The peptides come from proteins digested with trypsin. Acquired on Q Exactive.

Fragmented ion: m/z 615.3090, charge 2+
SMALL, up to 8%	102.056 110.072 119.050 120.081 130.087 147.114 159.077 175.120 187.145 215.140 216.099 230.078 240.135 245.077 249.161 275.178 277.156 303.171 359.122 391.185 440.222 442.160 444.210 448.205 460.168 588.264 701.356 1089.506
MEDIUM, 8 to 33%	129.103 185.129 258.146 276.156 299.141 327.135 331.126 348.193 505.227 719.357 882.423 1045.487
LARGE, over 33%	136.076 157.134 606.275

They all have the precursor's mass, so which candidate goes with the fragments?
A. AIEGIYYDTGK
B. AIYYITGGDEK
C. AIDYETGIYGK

B = AIYYITGGDEK. Number of matched b and y ions: 3 for A, 11 for B and 3 for C.

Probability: 99%
Peak identities: 136.08 (imm Y), 157.13 (a2), 606.28 (y6), 299.14 (YY-CO internal), 719.36 (y7), 505.23 (y5), 185.13 (b2), 882.42 (y8), 258.15 (y2-H2O), 276.16 (y2), 129.10 (y1-H2O), 1045.49 (y9), 327.14 (YY internal), 331.13 (TGGD internal), 348.19 (b3), 147.11 (y1), 249.16 (IY-CO internal), 448.21 (y4), 588.26 (y6-H2O), 230.08 (GGD internal), 130.09 (y1-NH3), 215.14 (IT internal), 391.19 (y3), 277.16 (IY internal), 159.08 (TG internal), 440.22 (IYY internal), 216.10 (TGG internal), 187.15 (IT-CO internal), 245.08 (DE internal), 359.12 (GGDE internal), 102.06 (imm E), 701.36 (y7-H2O)